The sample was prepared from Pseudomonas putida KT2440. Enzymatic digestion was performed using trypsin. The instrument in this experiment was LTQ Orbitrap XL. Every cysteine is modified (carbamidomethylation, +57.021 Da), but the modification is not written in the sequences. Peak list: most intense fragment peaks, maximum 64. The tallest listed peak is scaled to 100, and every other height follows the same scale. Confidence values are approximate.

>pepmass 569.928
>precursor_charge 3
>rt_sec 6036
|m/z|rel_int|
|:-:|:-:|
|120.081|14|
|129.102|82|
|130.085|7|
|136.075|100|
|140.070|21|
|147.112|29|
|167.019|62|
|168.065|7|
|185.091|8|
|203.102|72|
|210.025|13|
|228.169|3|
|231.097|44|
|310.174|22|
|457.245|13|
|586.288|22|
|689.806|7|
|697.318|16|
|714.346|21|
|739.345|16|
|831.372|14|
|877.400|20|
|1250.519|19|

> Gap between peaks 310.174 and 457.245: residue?
Subtraction gives 147.071, which matches the residue mass of phenylalanine (F) (147.068).

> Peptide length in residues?
It has 13 residues.

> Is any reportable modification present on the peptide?
None to report.

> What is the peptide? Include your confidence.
{"TEVKDEEYQEFYK": 0.99}

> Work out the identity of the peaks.
y1: 147.112
y2: 310.174
y3: 457.245
y4: 586.288
y5: 714.346
y6: 877.400
y9: 1250.519
y10++: 689.806
y11++: 739.345
b2: 231.097
b7: 831.372
y1-H2O: 129.102
y1-NH3: 130.085
y5-NH3: 697.318
a2: 203.102
internal-VK: 228.169
imm. F: 120.081
imm. Y: 136.075

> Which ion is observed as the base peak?
The ion at m/z 136.075 is imm. Y, corresponding to the immonium ion of tyrosine.

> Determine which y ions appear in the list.
y1, y2, y3, y4, y5, y6, y9, y10 and y11.

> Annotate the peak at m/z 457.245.
m/z 457.245 is identified as y3, representing the last 3 residues (FYK), charge 1+.

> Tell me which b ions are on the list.
b2 and b7.